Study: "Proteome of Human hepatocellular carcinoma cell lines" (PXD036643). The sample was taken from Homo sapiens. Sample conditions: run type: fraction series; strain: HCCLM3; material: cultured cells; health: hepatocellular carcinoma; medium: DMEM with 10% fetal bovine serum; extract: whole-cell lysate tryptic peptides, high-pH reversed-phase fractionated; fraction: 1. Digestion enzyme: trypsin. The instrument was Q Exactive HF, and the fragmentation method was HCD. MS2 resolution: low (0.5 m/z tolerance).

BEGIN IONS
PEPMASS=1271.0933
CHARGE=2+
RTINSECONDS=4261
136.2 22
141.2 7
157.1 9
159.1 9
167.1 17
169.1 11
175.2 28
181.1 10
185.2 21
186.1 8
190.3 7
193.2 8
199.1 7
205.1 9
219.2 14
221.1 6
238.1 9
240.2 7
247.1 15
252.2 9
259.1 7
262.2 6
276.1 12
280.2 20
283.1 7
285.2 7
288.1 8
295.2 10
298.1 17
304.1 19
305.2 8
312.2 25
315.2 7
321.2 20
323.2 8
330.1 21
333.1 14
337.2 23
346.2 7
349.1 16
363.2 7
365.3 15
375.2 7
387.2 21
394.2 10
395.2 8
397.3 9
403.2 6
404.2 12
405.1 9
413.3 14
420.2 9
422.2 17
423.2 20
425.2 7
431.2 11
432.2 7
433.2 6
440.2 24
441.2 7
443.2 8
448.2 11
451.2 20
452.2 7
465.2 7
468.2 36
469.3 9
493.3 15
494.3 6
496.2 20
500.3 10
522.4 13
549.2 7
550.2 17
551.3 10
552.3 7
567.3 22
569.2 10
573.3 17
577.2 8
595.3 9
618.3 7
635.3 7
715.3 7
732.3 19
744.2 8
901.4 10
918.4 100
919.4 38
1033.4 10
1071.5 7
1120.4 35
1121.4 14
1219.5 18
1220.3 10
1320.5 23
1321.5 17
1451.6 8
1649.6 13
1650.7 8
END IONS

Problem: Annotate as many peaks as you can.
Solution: 175.2 (y1 +R); 312.2 (y2 +H); 440.2 (y3 +Q); 569.2 (y4 +E); 732.3 (y5 +Y); 918.4 (y6 +W); 1033.4 (y7 +D); 1120.4 (y8 +S); 1219.5 (y9 +V); 1320.5 (y10 +T); 1451.6 (y11 +M); 1649.6 (y13 +PT); 247.1 (b2 +VF); 304.1 (b3 +G); 375.2 (b4 +A); 595.3 (b6 +GY); 157.1 (y1-H2O); 295.2 (y2-NH3); 422.2 (y3-H2O); 423.2 (y3-NH3); 715.3 (y5-NH3); 901.4 (y6-NH3); 577.2 (b6-H2O); 219.2 (a2); 276.1 (a3); 404.2 (a5); 567.3 (a6); 136.2 (imm(Y)); 159.1 (imm(W)); 441.2 (y3 iso1); 919.4 (y6 iso1); 1121.4 (y8 iso1); 1220.3 (y9 iso1); 1321.5 (y10 iso1); 1650.7 (y13 iso1)

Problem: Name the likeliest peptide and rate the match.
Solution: VFGAGYPSLPTMTVSDWYEQHR (99%)